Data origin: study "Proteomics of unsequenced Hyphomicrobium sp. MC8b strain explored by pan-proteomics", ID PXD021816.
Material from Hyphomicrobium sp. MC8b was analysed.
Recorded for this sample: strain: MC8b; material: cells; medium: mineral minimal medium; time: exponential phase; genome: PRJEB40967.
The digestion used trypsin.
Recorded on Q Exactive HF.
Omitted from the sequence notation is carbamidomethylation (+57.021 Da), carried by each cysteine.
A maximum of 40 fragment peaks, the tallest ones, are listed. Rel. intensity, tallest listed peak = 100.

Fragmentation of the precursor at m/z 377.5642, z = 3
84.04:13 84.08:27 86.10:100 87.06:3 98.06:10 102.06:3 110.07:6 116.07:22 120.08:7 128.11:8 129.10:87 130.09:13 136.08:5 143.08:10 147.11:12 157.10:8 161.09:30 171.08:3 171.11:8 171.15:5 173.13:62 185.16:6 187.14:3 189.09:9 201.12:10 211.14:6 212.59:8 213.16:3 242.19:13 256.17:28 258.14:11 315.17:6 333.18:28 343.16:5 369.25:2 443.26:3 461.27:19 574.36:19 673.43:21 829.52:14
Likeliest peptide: TSIGVVLKGEK (prob. 0.99)
Modifications: none | Chemical formula: C50H91N13O16 | Calculated monoisotopic mass: 1129.6707 Da | Explained intensity: 85% | Backbone bonds with an ion: 7 of 10 | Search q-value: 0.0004 | Precursor neutral mass: 1129.671 Da | Order not shown by the fragments: T1-S2, G4-V5, G9-E10
Fragment assignments: 147.11 -> y1 +K, 333.18 -> y3 +GE, 461.27 -> y4 +K, 574.36 -> y5 +L, 673.43 -> y6 +V, 829.52 -> y8 +GV, 189.09 -> b2 +TS, 129.10 -> y1-H2O, 130.09 -> y1-NH3, 258.14 -> y2-H2O, 315.17 -> y3-H2O, 443.26 -> y4-H2O, 171.08 -> b2-H2O, 161.09 -> a2, 157.10 -> int. GV, 171.11 -> int. IG, 173.13 -> int. SI-CO, 185.16 -> int. VL-CO, 201.12 -> int. SI, 213.16 -> int. VL, 242.19 -> int. LK, 256.17 -> int. GVV, 369.25 -> int. IGVV, 84.04 -> imm. E-H2O, 84.08 -> imm. K-NH3, 86.10 -> imm. L/I, 102.06 -> imm. E